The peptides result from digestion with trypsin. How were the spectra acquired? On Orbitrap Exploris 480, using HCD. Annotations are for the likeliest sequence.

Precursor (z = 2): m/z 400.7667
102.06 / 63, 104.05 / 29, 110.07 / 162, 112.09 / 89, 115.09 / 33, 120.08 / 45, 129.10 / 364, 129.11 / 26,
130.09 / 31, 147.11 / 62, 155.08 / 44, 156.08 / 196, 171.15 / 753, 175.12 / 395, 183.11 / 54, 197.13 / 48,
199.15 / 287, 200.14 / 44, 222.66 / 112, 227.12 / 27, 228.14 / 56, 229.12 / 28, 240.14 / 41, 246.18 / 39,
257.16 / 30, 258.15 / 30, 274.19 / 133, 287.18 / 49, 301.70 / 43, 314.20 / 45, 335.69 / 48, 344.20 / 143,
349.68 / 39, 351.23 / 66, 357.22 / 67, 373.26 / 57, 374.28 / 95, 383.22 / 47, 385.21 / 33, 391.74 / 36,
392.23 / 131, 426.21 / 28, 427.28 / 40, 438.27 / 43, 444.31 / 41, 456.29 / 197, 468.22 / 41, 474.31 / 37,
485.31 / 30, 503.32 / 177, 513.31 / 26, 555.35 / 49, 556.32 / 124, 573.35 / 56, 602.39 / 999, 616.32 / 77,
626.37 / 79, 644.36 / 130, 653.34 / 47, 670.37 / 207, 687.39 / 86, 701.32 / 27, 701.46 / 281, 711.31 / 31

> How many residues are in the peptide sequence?
7 amino acid residues.

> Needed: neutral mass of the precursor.
M = (m/z − 1.00728) × 2 = 799.519 Da.

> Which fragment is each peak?
y1 +K: 147.11
y2 +V: 246.18
y3 +K: 374.28
y4 +E: 503.32
y5 +V: 602.39
y5++: 301.70
y6 +V: 701.46
y6++: 351.23
b2 +VV: 199.15
b5 +VEK: 555.35
y1-H2O: 129.10
y1-NH3: 130.09
y4-H2O: 485.31
a2: 171.15
int VE: 229.12
int EK-H2O: 240.14
int EK: 258.15
int VVEK: 456.29
imm E: 102.06

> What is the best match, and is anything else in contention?
  VVVEKVK (confident)

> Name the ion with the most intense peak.
The peak at m/z 602.39 belongs to y5, i.e. the last 5 residues (VEKVK), charge 1+.

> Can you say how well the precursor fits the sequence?
The deviation from the calculated m/z of 400.7656 is +2.6 ppm.